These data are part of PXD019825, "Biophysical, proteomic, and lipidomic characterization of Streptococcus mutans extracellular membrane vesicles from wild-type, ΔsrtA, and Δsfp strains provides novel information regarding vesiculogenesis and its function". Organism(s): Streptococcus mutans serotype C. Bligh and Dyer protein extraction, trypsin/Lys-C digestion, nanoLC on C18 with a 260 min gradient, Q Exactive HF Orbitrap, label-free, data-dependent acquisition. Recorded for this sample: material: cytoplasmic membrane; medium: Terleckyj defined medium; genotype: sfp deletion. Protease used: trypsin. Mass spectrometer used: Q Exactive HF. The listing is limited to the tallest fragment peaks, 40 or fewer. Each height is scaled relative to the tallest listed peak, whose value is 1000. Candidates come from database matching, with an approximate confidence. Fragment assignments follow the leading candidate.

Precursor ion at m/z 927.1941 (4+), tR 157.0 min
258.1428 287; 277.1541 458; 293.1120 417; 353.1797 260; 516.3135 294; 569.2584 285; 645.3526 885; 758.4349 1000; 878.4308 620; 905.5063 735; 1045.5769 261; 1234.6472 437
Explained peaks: y4 (516.31), y5 +E (645.35), y6 +L (758.43), y7 +F (905.51), y10 +SEL (1234.65), b2 +YI (277.15), b4 +YE (569.26), y2-NH3 (258.14), int. YE (293.11)
Peptide call: YIYEYSLDQEADFLDSYEKVSELFLELQQK, 0.60
Observed mass: 3704.747 Da